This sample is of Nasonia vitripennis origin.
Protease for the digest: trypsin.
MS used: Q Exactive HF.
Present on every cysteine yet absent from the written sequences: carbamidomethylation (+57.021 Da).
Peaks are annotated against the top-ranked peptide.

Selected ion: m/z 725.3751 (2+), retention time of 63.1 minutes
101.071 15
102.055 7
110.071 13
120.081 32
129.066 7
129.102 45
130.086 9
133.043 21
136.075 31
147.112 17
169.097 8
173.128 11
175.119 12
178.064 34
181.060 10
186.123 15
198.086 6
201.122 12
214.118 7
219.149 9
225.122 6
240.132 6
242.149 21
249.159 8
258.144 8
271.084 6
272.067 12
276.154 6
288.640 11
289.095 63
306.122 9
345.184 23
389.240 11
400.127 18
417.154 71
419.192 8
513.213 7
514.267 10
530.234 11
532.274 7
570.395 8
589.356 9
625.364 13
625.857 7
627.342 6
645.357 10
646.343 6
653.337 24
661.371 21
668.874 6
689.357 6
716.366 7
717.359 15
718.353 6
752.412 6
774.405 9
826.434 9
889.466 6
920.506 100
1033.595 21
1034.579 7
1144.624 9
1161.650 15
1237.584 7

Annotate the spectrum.
101.07	Imm-Q
102.06	Imm-E
129.10	y1-H2O
130.09	y1-NH3
133.04	a1
136.08	Imm-Y
147.11	y1
169.10	int(PA)
173.13	int(SI-CO)
201.12	int(SI)
242.15	int(QL)
258.14	y2-H2O
271.08	b2-H2O
272.07	b2-NH3
276.15	y2
289.10	b2
389.24	y3
400.13	b3-NH3
417.15	b3
419.19	int(PAYS)
513.21	b4-NH3
530.23	b4
532.27	int(PAYSI)
589.36	y5
645.36	y11++
716.37	parent-H2O++
752.41	y6
920.51	y8
1033.60	y9
1144.62	y10-NH3
1161.65	y10

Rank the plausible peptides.
CQQLPAYSILEK
Confidence in the match: 99%

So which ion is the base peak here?
Peak m/z 920.506 -> y8: the last 8 residues (PAYSILEK), charge 1+.

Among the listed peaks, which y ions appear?
y1, y2, y3, y5, y6, y8, y9, y10 and y11.

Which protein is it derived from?
COP9 signalosome complex subunit 4 (A0A7M7G989), residues 259 to 270.

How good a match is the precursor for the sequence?
The calculated m/z is 725.3740, so the error is +1.6 ppm.